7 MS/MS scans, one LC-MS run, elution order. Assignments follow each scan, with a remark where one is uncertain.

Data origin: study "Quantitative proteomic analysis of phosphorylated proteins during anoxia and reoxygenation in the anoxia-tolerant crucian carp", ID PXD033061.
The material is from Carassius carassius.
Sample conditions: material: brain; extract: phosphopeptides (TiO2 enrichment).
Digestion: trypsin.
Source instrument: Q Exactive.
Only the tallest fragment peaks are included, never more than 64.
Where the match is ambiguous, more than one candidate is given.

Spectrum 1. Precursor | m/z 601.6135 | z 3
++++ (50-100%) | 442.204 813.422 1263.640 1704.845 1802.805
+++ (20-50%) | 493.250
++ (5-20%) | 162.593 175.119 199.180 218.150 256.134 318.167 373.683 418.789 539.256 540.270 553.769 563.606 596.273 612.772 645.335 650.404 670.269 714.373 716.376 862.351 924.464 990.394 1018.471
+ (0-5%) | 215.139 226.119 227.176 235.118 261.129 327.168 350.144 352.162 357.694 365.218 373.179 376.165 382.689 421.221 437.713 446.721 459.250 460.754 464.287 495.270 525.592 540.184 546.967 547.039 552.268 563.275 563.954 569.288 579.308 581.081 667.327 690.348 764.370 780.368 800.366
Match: RESS[Phospho]PPQQPHDVFAK [95%]
Theoretical neutral mass: 1801.8149 Da | Order not fixed by the main ion series: R1-S3, P5-Q7, A14-K15
Marked peaks:
218.15  y2+
365.22  y3+
464.29  y4+
579.31  y5+
716.38  y6+
813.42  y7+
1263.64  y11+
373.18  b3+
540.18  b4+
862.35  b7+
990.39  b8+
612.77  b10++
670.27  b11++
924.46  y8-NH3+
442.20  b4-H3PO4+
539.26  b5-H3PO4+
764.37  b7-H3PO4+
382.69  b7-H3PO4++
446.72  b8-H3PO4++
226.12  int(PQ)
235.12  int(PH)
350.14  int(PHD)
352.16  int(HDV)

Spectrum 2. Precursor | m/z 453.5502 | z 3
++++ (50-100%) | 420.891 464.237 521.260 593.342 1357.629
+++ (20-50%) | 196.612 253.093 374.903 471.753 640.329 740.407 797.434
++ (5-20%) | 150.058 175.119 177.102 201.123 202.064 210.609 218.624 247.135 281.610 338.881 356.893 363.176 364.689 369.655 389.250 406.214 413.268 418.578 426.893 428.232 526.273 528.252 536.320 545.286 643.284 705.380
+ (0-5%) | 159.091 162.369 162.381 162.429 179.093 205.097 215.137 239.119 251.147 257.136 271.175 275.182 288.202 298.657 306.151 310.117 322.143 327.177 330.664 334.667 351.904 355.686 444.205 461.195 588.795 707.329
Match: RTS[Phospho]HGFGFTLR [60%]; else RT[Phospho]SHGFGFTLR [35%]
Marked peaks under the best match:
175.12  y1+
288.20  y2+
389.25  y3+
536.32  y4+
593.34  y5+
740.41  y6+
797.43  y7+
281.61  b4++
310.12  b5++
271.18  y2-NH3+
327.18  b3-H3PO4+
464.24  b4-H3PO4+
521.26  b5-H3PO4+
334.67  b6-H3PO4++
363.18  b7-H3PO4++
420.89  parent-H3PO4+++
177.10  int(GF-CO)
205.10  int(GF)
215.14  int(TL)

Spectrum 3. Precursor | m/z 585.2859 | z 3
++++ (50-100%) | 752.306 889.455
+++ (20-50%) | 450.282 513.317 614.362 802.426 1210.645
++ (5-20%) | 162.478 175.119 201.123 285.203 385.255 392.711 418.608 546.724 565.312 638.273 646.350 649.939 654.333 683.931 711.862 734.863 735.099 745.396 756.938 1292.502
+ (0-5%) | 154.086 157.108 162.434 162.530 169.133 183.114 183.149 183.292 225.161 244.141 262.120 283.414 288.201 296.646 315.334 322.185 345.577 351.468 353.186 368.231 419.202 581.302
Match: SRS[Phospho]LNNISGMTGAPLR [90%]; else S[Phospho]RSLNNISGMTGAPLR [5%]
Theoretical neutral mass: 1752.8342 Da | Order not fixed by the main ion series: S1-R2, S3-N5, G12-A13
Marked peaks under the best match:
175.12  y1+
288.20  y2+
385.26  y3+
513.32  y5+
614.36  y6+
745.40  y7+
802.43  y8+
889.46  y9+
244.14  b2+
638.27  b5+
752.31  b6+
157.11  y1-H2O+
368.23  y3-NH3+
392.71  y8-H2O++
654.33  b6-H3PO4+
183.11  int(IS-H2O)
201.12  int(IS)

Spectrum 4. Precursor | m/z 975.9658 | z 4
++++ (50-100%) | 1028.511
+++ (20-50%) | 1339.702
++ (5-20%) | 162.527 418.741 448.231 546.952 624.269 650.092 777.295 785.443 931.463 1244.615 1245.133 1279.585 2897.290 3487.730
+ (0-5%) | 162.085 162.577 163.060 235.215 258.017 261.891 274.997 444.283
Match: EKSLEKMELASS[Phospho]PSQESPADIHSPLTPPVTADLC[Carbamidomethyl]R [30%]; else EKS[Phospho]LEKMELASSPSQESPADIHSPLTPPVTADLC[Carbamidomethyl]R [10%]; else EKSLEKMELAS[Phospho]SPSQESPADIHSPLTPPVTADLC[Carbamidomethyl]R [5%]; else EKSLEKMELASSPSQES[Phospho]PADIHSPLTPPVTADLC[Carbamidomethyl]R [5%]; else other [50%]
Marked peaks under the best match:
448.23  y3+
931.46  y8+
1028.51  y9+
1339.70  y12+
1244.62  y23++

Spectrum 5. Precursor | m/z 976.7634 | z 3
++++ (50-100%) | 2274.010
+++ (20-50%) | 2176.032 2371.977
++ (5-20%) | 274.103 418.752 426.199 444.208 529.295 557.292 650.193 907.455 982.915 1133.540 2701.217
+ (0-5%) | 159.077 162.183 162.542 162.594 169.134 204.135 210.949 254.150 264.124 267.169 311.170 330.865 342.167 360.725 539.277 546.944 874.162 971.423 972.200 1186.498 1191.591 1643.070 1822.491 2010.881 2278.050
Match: TGDLGIPVNPEDRS[Phospho]PS[Phospho]PEPIYNSEGK [90%]
Theoretical neutral mass: 2927.2627 Da | Order not fixed by the main ion series: T1-G2, L4-G5, P7-S16, P17-E18, P19-E24, G25-K26
Marked peaks:
204.14  y2+
907.46  y8+
1133.54  y10+
2371.98  y20+
1186.50  y20++
159.08  b2+
274.10  b3+
444.21  b5+
557.29  b6+
2274.01  y20-H3PO4+
426.20  b5-H2O+
539.28  b6-H2O+
529.30  a6+
311.17  int(PVN)

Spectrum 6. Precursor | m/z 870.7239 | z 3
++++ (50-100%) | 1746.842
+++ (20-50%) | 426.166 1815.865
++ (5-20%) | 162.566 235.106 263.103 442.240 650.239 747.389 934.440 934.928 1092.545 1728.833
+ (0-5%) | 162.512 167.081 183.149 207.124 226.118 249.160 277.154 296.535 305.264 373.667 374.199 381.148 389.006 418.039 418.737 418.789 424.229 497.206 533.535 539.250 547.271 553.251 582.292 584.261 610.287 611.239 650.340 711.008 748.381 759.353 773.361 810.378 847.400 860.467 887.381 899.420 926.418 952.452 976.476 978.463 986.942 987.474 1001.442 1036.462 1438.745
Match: DFYLASSPPDS[Phospho]FLDDLPAHHSAK [80%]; else DFYLASS[Phospho]PPDSFLDDLPAHHSAK [15%]
Marked peaks under the best match:
442.24  y4+
650.34  y6+
747.39  y7+
374.20  y7++
860.47  y8+
1036.46  y19++
263.10  b2+
426.17  b3+
539.25  b4+
610.29  b5+
978.46  b9+
424.23  y4-H2O+
1728.83  y16-H3PO4+
1815.87  y17-H3PO4+
987.47  y19-H3PO4++
235.11  a2+
582.29  a5+
249.16  int(YL-CO)
277.15  int(YL)

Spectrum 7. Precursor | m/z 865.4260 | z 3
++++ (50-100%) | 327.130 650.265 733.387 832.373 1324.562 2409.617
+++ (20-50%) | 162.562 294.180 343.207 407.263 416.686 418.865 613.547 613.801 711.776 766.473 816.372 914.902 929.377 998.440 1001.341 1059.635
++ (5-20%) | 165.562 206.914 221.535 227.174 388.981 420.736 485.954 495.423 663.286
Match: LLSELPLPPVLPGGDPS[Phospho]PPQS[Phospho]PAR [90%]
Theoretical neutral mass: 2593.2594 Da | Order not fixed by the main ion series: S3-L7, P8-V10, P12-S17, P18-S21, P22-R24
Marked peaks:
343.21  y3+
832.37  y7+
416.69  y7++
711.78  y13++
914.90  y17++
227.17  b2+
766.47  b7+
1059.64  b10+
998.44  y9-H3PO4+
1324.56  y13-H3PO4+
294.18  int(PPV)
327.13  int(PGGD)
407.26  int(LPPV)